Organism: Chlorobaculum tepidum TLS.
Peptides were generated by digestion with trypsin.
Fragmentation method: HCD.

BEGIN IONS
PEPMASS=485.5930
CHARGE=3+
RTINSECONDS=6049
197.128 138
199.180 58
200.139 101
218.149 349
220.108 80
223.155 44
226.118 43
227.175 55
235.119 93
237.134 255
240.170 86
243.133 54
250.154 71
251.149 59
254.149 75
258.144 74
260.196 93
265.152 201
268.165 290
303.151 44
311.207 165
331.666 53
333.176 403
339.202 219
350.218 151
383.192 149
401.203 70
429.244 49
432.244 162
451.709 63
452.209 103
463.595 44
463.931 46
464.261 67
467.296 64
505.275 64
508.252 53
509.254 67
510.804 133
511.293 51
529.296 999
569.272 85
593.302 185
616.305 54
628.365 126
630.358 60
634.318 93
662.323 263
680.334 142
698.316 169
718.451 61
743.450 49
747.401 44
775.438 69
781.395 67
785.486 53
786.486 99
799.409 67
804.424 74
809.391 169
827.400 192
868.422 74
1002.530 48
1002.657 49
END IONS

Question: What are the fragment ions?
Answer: 333.176 (y3), 432.244 (y4), 529.296 (y5), 265.152 (y5^2), 628.365 (y6), 775.438 (y7), 237.134 (b2), 350.218 (b3), 464.261 (b4), 593.302 (b5), 680.334 (b6), 827.400 (b7), 258.144 (y2-H2O), 662.323 (b6-H2O), 331.666 (b6-H2O^2), 809.391 (b7-H2O), 799.409 (a7), 197.128 (internal VP), 223.155 (internal HL-CO), 251.149 (internal HL), 254.149 (internal PVG), 383.192 (internal PVGE)

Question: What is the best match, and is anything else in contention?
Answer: VHLNESFVPVGEK (99%)